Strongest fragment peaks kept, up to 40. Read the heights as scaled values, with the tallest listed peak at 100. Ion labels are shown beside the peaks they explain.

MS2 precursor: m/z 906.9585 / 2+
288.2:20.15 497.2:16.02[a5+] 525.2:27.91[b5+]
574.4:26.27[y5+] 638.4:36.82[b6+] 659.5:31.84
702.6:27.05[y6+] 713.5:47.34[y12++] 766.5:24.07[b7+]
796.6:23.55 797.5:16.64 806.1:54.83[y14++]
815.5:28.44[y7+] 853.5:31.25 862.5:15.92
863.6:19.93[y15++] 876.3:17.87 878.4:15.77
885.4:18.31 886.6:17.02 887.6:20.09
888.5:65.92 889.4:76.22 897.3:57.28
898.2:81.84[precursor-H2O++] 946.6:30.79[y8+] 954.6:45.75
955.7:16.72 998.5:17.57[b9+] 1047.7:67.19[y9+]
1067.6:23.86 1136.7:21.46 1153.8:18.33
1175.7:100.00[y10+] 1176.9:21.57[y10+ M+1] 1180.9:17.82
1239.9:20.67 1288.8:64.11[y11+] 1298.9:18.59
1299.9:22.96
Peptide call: SDNAHLQTMLQALNTR (very high, 99%)
Calculated monoisotopic mass: 1811.8948 Da | Error: +4.2 ppm | Matched intensity: 52% | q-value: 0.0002 | Source protein: Pilus assembly protein FimV (BAE27_00580, A0A1E7YR21) | Residues: 322-337 | Species: Acidithiobacillus caldus | Residues the ladder does not order: N3-A4, A12-R16

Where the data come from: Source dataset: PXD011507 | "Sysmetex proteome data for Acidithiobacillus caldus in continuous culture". The sample was sourced from Acidithiobacillus caldus. Conditions of this sample: strain: DSM 8584; genome: GCF_000175575.2; setting: axenic continuous culture, 38 °C; medium: Mackintosh basal salt medium with 5 mM potassium tetrathionate, pH 2.0. The proteins underwent trypsin digestion. Acquisition: CID on LTQ Orbitrap Elite. Fragment masses are of low resolution, good to about 0.5 m/z.